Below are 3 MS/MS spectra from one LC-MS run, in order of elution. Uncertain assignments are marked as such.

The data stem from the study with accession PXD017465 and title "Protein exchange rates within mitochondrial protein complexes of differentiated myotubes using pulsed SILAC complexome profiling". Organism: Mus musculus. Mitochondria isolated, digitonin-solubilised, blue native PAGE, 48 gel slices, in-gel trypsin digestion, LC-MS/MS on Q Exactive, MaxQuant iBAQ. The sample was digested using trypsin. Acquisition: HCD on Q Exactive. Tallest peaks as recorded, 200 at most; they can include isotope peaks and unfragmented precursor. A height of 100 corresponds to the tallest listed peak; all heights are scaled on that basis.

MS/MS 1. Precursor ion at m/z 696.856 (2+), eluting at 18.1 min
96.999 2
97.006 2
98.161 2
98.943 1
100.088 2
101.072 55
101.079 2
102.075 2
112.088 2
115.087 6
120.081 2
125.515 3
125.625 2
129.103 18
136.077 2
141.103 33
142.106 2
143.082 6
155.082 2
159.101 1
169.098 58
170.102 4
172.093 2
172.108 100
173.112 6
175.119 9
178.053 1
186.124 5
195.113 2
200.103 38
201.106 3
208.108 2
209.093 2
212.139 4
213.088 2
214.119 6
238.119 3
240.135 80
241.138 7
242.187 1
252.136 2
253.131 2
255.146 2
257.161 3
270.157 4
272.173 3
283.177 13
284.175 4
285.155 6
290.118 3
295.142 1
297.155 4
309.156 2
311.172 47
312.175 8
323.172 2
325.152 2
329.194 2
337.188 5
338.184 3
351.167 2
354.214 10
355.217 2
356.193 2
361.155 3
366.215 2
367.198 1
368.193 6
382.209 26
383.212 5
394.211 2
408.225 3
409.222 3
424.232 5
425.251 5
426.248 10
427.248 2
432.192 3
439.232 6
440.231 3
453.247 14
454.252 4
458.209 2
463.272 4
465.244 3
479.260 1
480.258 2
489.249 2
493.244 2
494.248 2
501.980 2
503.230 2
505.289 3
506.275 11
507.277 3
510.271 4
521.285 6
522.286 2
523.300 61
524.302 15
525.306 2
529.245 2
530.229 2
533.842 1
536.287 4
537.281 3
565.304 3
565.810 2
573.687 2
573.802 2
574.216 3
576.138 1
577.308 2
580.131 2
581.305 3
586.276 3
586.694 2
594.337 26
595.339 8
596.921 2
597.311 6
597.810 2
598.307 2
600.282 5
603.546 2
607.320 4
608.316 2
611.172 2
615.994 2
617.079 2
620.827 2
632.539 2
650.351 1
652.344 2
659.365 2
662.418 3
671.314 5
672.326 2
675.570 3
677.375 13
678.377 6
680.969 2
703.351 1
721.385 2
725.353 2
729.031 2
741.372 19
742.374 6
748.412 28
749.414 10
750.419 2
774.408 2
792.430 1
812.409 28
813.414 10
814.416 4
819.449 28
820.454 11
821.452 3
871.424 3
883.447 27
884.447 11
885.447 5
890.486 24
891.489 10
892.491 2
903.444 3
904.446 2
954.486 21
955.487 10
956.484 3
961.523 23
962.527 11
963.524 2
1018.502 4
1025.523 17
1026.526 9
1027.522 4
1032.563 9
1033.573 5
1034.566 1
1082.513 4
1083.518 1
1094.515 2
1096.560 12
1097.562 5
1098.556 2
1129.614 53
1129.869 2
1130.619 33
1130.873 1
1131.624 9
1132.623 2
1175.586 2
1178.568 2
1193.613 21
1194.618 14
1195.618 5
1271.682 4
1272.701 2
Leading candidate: (cam)-AAPAAAAAM(ox)APPGPR
Certainty: 70%
Lower-ranked matches: none of these 30%
What each peak is:
175.119,y1+
272.173,y2+
329.194,y3+
426.248,y4+
523.300,y5+
594.337,y6+
741.372,y7+
812.409,y8+
883.447,y9+
954.486,y10+
1025.523,y11+
1096.560,y12+
1193.613,y13+
597.311,y13++
200.103,b2+
297.155,b3+
368.193,b4+
439.232,b5+
510.271,b6+
581.305,b7+
652.344,b8+
255.146,y2-NH3+
409.222,y4-NH3+
506.275,y5-NH3+
577.308,y6-NH3+
677.375,y7-CH4SO+
748.412,y8-CH4SO+
819.449,y9-CH4SO+
890.486,y10-CH4SO+
961.523,y11-CH4SO+
1032.563,y12-CH4SO+
1129.614,y13-CH4SO+
101.072,a1+
172.108,a2+
115.087,internal-AA-CO
141.103,internal-AP-CO
143.082,internal-AA
155.082,internal-PG
169.098,internal-AP
195.113,internal-PP
214.119,internal-AAA
240.135,internal-APA
252.136,internal-PPG
285.155,internal-AAAA
290.118,internal-AAM(ox)
311.172,internal-APAA
323.172,internal-APPG
361.155,internal-AAAM(ox)
382.209,internal-PAAAA
453.247,internal-PAAAAA
112.088,immonium R-NH3
102.075,a1+ iso1
142.106,internal-AP-CO iso1
170.102,internal-AP iso1
173.112,a2+ iso1
201.106,b2+ iso1
241.138,internal-APA iso1
312.175,internal-APAA iso1
383.212,internal-PAAAA iso1
427.248,y4+ iso1
440.231,b5+ iso1
454.252,internal-PAAAAA iso1
507.277,y5-NH3+ iso1
524.302,y5+ iso1
525.306,y5+ iso2
595.339,y6+ iso1
597.810,y13++ iso1
598.307,y13++ iso2
678.377,y7-CH4SO+ iso1
742.374,y7+ iso1
749.414,y8-CH4SO+ iso1
750.419,y8-CH4SO+ iso2
813.414,y8+ iso1
814.416,y8+ iso2
820.454,y9-CH4SO+ iso1
821.452,y9-CH4SO+ iso2
884.447,y9+ iso1
885.447,y9+ iso2
891.489,y10-CH4SO+ iso1
892.491,y10-CH4SO+ iso2
955.487,y10+ iso1
956.484,y10+ iso2
962.527,y11-CH4SO+ iso1
963.524,y11-CH4SO+ iso2
1026.526,y11+ iso1
1027.522,y11+ iso2
1033.573,y12-CH4SO+ iso1
1097.562,y12+ iso1
1098.556,y12+ iso2
1130.619,y13-CH4SO+ iso1
1131.624,y13-CH4SO+ iso2
1132.623,y13-CH4SO+ iso3
1194.618,y13+ iso1
1195.618,y13+ iso2

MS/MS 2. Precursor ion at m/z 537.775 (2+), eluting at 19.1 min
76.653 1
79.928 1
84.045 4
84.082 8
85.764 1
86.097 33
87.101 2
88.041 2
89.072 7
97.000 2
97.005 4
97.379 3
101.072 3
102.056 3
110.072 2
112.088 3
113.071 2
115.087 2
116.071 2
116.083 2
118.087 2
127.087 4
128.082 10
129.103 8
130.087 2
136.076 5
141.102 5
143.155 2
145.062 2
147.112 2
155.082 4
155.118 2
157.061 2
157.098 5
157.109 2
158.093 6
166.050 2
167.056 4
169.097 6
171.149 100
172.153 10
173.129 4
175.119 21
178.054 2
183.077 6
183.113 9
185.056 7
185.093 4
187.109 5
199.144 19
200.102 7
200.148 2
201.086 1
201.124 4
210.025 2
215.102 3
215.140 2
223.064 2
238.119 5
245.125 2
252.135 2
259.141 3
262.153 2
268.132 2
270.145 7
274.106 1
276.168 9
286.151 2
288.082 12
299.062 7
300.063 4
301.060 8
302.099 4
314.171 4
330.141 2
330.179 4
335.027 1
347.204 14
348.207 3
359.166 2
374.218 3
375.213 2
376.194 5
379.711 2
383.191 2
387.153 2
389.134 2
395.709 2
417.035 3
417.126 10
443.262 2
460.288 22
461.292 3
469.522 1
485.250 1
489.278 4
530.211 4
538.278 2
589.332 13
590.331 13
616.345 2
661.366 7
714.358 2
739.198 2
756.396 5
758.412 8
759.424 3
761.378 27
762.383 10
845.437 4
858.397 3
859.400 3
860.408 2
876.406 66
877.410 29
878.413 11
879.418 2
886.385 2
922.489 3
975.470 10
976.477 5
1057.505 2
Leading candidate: VVDD(cam)ELATR
Certainty: 75%
Lower-ranked matches: none of these 25%
What each peak is:
175.119,y1+
276.168,y2+
347.204,y3+
460.288,y4+
589.332,y5+
761.378,y6+
876.406,y7+
975.470,y8+
199.144,b2+
314.171,b3+
157.109,y1-H2O+
158.093,y1-NH3+
259.141,y2-NH3+
330.179,y3-NH3+
443.262,y4-NH3+
858.397,y7-H2O+
171.149,a2+
187.109,internal-VD-CO
215.102,internal-VD
274.106,internal-D(cam)E-CO
288.082,internal-DD(cam)
302.099,internal-D(cam)E
387.153,internal-VDD(cam)
417.126,internal-DD(cam)E
530.211,internal-DD(cam)EL
84.045,immonium E-H2O
86.097,immonium L/I
88.041,immonium D
102.056,immonium E
112.088,immonium R-NH3
87.101,immonium L/I iso1
172.153,a2+ iso1
200.148,b2+ iso1
348.207,y3+ iso1
461.292,y4+ iso1
762.383,y6+ iso1
877.410,y7+ iso1
878.413,y7+ iso2
879.418,y7+ iso3
976.477,y8+ iso1

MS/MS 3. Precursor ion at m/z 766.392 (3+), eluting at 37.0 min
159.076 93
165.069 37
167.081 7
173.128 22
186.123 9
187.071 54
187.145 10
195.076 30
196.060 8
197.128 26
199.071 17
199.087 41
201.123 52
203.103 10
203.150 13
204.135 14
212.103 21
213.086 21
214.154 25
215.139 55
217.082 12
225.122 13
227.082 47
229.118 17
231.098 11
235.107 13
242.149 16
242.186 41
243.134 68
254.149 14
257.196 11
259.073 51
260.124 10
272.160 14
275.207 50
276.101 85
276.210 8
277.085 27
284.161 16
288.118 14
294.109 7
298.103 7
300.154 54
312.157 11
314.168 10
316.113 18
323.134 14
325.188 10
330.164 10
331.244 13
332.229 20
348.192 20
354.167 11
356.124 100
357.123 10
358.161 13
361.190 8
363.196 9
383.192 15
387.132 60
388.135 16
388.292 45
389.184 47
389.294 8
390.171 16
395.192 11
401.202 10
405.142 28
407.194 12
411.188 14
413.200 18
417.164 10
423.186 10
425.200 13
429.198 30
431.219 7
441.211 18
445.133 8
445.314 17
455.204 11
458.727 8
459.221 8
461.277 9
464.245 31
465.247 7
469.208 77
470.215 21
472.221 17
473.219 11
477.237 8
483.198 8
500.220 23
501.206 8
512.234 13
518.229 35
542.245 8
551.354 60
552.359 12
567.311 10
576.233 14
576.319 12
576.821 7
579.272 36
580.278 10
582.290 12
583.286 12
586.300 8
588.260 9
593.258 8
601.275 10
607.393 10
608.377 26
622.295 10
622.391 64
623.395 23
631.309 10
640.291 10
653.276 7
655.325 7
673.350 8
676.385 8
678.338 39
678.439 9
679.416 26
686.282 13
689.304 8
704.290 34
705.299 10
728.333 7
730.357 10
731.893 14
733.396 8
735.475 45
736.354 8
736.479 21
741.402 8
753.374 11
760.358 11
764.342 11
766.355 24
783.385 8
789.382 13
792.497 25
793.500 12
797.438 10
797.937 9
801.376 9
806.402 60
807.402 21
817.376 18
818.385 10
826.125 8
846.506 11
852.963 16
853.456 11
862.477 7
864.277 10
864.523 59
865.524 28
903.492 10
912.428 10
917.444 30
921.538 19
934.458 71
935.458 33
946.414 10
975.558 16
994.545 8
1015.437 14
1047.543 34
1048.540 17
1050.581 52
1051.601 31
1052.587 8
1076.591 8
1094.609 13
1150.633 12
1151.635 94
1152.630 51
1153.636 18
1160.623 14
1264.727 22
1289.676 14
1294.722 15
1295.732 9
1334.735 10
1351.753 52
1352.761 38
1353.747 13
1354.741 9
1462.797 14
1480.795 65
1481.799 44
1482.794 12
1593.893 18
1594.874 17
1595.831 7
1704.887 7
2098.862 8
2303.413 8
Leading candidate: ADLEM(ox)QIESLTEE(cam)LAYLKK
Certainty: 25%
Lower-ranked matches: ADLEM(ox)QIESLTEELAYLKK(cam) 20%; ADLEM(ox)QIESLTE(cam)ELAYLKK 20%; none of these 35%
What each peak is for the first candidate:
275.207,y2+
388.292,y3+
551.354,y4+
622.391,y5+
735.475,y6+
921.538,y7+
461.277,y7++
1050.581,y8+
1151.635,y9+
576.319,y9++
1264.727,y10+
1351.753,y11+
676.385,y11++
1480.795,y12+
1593.893,y13+
797.438,y13++
187.071,b2+
300.154,b3+
429.198,b4+
576.233,b5+
704.290,b6+
817.376,b7+
946.414,b8+
257.196,y2-H2O+
567.311,y9-H2O++
1334.735,y11-NH3+
1462.797,y12-H2O+
731.893,y12-H2O++
1704.887,y14-NH3+
852.963,y14-NH3++
1047.543,y17-NH3++
411.188,b4-H2O+
512.234,b5-CH4SO+
640.291,b6-CH4SO+
686.282,b6-H2O+
753.374,b7-CH4SO+
1015.437,b9-H2O+
159.076,a2+
272.160,a3+
401.202,a4+
789.382,a7+
312.157,internal-IES-H2O
330.164,internal-IES
348.192,internal-LAY
358.161,internal-DLE
387.132,internal-EM(ox)Q-H2O
389.184,internal-M(ox)QI
390.171,internal-LEM(ox)
405.142,internal-EM(ox)Q
417.164,internal-TEE(cam)
518.229,internal-LEM(ox)Q
276.210,y2+ iso1
388.135,internal-EM(ox)Q-H2O iso1
389.294,y3+ iso1
552.359,y4+ iso1
576.821,y9++ iso1
623.395,y5+ iso1
705.299,b6+ iso1
736.479,y6+ iso1
797.937,y13++ iso1
818.385,b7+ iso1
1152.630,y9+ iso1
1153.636,y9+ iso2
1352.761,y11+ iso1
1481.799,y12+ iso1
1482.794,y12+ iso2